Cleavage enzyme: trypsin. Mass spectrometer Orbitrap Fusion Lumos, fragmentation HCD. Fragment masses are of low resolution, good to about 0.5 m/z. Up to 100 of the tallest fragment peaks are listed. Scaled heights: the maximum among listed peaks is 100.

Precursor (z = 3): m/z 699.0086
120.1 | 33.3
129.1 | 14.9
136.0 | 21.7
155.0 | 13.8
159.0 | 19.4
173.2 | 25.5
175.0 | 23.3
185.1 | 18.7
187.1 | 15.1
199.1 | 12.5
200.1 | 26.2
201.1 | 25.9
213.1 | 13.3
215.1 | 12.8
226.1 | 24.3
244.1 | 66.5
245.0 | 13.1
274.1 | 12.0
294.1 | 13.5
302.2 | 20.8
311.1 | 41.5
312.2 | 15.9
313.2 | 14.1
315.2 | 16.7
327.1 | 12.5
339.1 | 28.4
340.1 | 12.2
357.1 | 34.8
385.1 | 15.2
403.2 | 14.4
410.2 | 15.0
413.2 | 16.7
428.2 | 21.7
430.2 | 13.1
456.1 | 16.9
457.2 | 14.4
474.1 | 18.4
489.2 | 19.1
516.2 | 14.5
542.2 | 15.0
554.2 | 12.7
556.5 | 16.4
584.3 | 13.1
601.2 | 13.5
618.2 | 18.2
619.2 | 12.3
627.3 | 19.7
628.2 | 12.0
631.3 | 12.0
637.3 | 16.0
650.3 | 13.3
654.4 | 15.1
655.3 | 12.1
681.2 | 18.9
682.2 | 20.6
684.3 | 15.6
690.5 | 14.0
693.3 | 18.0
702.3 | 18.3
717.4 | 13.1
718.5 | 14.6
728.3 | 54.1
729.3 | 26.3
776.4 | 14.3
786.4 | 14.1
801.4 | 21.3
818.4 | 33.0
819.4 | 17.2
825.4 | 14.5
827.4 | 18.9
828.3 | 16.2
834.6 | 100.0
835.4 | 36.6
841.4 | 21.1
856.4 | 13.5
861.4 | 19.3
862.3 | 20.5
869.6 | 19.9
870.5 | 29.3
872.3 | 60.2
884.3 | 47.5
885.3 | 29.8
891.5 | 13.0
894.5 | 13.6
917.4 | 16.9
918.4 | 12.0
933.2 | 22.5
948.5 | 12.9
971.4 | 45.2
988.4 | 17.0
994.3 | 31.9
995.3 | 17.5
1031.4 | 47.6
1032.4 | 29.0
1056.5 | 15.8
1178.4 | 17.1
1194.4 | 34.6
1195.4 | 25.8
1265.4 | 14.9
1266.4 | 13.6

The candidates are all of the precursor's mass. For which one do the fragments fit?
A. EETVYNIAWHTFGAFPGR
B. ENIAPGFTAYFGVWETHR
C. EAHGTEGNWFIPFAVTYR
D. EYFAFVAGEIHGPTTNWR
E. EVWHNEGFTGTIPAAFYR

Pick B, ENIAPGFTAYFGVWETHR. How many b and y ions match? 4 for A, 17 for B, 6 for C, 4 for D and 5 for E.

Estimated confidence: 0.99
Peak identities:
| m/z | ion |
|---|---|
| 120.1 | immonium F |
| 136.0 | immonium Y |
| 159.0 | immonium W |
| 175.0 | y1 |
| 244.1 | b2 |
| 294.1 | y2-18 |
| 339.1 | b3-18 |
| 357.1 | b3 |
| 413.2 | y3 |
| 428.2 | b4 |
| 542.2 | y4 |
| 554.2 | a6 |
| 684.3 | b13^2 or y11^2 |
| 728.3 | y5 |
| 827.4 | y6 |
| 834.6 | y14^2 |
| 884.3 | y7 |
| 885.3 | y7 iso1 |
| 1031.4 | y8 |
| 1032.4 | y8 iso1 |
| 1194.4 | y9 |
| 1195.4 | y9 iso1 |